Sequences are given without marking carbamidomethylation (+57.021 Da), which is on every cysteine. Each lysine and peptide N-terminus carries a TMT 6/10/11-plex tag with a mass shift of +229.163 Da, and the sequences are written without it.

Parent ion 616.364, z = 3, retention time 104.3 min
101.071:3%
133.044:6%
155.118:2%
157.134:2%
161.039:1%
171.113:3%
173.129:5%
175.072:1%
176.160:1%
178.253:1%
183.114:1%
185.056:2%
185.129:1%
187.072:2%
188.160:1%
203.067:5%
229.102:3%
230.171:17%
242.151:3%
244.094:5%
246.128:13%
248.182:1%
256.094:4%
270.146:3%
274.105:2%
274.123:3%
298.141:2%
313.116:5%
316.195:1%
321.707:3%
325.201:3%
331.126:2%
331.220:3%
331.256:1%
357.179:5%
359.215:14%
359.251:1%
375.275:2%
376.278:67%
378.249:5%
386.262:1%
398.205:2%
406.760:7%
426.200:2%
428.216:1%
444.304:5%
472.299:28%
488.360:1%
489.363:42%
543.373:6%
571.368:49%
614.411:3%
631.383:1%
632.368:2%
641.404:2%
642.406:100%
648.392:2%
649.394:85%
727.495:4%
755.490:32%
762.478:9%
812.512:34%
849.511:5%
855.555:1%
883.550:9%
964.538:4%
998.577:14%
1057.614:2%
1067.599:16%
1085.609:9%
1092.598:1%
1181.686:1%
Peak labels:
immonium C(cam)	133.044
internal AL-CO	157.134
internal VA	171.113
internal DS-CO	175.072
internal DS-H2O	185.056
internal AL	185.129
internal AD	187.072
internal DS	203.067
cleaved tag	230.171
internal ALG	242.151
internal GAD	244.094
internal IC-CO	246.128
internal ADS-H2O	256.094
internal ADS	274.105
internal IC	274.123
y(3) 2+	325.201
internal GADS	331.126
a(1)	331.220
internal LGAD	357.179
b(1)	359.215
y(1)-NH3	359.251
y(1)	376.278
a(2)	444.304
b(2)	472.299
y(2)	489.363
a(3)	543.373
b(3)	571.368
a(4)	614.411
y(3)-H2O	631.383
y(3)-NH3	632.368
b(4)	642.406
y(3)	649.394
a(5)	727.495
b(5)	755.490
y(4)	762.478
b(6)	812.512
y(5)	849.511
a(7)	855.555
b(7)	883.550
y(6)	964.538
b(8)	998.577
a(9)	1057.614
b(9)-H2O	1067.599
b(9)	1085.609
y(8)	1092.598
Proposed peptide: ELVALGADSICIK (prob. 0.99)
Mods: only the fixed ones
Molecular formula: C76[13C]8H145N17[15N]2O24S
Bond coverage: 12 of 12
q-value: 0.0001
Residues the ladder does not order: none

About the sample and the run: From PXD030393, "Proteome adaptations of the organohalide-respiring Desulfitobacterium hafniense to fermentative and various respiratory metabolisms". The sample was obtained from Desulfitobacterium hafniense DCB-2. Conditions of this sample: strain: DCB-2; material: cells; extract: OFF-Gel peptide fraction; fraction: 01. Proteins were cut into peptides with trypsin. Tandem mass spectra were obtained on Orbitrap Fusion Lumos by means of HCD fragmentation.